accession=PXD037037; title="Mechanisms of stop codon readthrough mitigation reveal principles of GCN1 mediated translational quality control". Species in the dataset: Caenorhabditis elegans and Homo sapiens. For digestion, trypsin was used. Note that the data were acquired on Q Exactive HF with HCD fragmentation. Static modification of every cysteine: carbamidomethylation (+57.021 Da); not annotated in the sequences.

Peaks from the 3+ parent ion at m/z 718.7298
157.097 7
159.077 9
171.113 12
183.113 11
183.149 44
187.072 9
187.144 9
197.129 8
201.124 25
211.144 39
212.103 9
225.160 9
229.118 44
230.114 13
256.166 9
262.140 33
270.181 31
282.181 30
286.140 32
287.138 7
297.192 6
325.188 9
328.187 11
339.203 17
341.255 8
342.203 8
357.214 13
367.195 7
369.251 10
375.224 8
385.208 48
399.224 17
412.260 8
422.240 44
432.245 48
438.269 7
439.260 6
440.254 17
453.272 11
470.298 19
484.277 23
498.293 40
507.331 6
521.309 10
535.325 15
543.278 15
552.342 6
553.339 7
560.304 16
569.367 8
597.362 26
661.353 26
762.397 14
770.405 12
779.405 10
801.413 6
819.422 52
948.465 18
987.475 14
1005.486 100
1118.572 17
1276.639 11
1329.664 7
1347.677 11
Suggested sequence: LDLGVVPLAGTIGEGTTQGLDK
Est. probability: 0.99
Modified residues: none; Monoisotopic mass: 2153.1580 Da; Explained intensity: 83%; Bond coverage: 17 of 21; Protein match: Fructose-bisphosphate aldolase 2 (aldo-2, P46563); Organism: Caenorhabditis elegans; Measured neutral mass: 2153.168 Da
Fragment annotation: int(GV) (157.097); int(GT) (159.077); int(LG) (171.113); int(PL-CO) (183.149); int(GE) (187.072); int(VP) (197.129); a2 (201.124); int(PL) (211.144); int(TQ-H2O) (212.103); b2 (229.118); int(TQ) (230.114); int(GVV) (256.166); y2 (262.140); int(LGV) (270.181); int(PLA) (282.181); int(DLG) (286.140); int(TQG) (287.138); int(PLAG) (339.203); b3 (342.203); y3-H2O (357.214); int(LGVV) (369.251); y3 (375.224); int(DLGV) (385.208); b4 (399.224); y4 (432.245); int(PLAGT) (440.254); a5 (470.298); b5 (498.293); y5-NH3 (543.278); int(PLAGTI) (553.339); y5 (560.304); a6 (569.367); b6 (597.362); y6 (661.353); y7 (762.397); y16-H2O^2 (770.405); y16^2 (779.405); y8-H2O (801.413); y8 (819.422); y9 (948.465); y10-H2O (987.475); y10 (1005.486); y11 (1118.572); y13 (1276.639); y14-H2O (1329.664); y14 (1347.677)